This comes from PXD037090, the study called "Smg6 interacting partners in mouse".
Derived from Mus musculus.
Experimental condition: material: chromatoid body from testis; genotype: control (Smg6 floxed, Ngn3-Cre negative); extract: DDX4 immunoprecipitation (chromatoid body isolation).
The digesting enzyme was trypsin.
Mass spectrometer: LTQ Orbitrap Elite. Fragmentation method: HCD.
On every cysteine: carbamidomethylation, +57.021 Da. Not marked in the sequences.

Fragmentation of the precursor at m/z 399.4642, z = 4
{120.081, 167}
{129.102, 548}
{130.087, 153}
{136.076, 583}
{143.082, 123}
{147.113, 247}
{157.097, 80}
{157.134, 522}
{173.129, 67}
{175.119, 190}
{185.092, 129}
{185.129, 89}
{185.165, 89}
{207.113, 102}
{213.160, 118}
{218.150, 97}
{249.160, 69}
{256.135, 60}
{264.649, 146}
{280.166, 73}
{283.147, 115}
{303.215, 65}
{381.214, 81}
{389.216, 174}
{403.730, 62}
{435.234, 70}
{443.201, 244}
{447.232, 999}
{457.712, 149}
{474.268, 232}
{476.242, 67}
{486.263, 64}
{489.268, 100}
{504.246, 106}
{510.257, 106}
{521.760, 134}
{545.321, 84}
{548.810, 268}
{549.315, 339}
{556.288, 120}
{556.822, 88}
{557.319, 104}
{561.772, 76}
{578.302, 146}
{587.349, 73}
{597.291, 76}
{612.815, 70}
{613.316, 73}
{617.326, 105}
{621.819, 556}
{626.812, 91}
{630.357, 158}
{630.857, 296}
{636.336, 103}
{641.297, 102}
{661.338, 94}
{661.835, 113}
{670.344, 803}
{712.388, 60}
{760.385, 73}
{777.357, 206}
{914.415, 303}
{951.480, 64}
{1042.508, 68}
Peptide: AAIPSIKHCLDNGAK
Match confidence: 0.99
Bonds covered: 12 of 14 | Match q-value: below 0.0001 | From protein: Phosphoglycerate kinase 2 (Pgk2, P09041) | Protein's organism: Mus musculus | Neutral mass: 1593.828 Da | Order taken from the database: N12-G13
Peak annotations: {"147.113": "y(1)+", "218.150": "y(2)+", "389.216": "y(4)+", "504.246": "y(5)+", "617.326": "y(6)+", "777.357": "y(7)+", "914.415": "y(8)+", "457.712": "y(8)++", "1042.508": "y(9)+", "521.760": "y(9)++", "578.302": "y(10)++", "621.819": "y(11)++", "670.344": "y(12)++", "447.232": "y(12)+++", "143.082": "b(2)+", "129.102": "y(1)-H2O+", "130.087": "y(1)-NH3+", "612.815": "y(11)-H2O++", "661.338": "y(12)-H2O++", "661.835": "y(12)-NH3++", "157.097": "PS-CO internal", "157.134": "AI-CO internal", "185.092": "PS internal", "185.129": "AI internal", "613.316": "y(11)-H2O++ isotope"}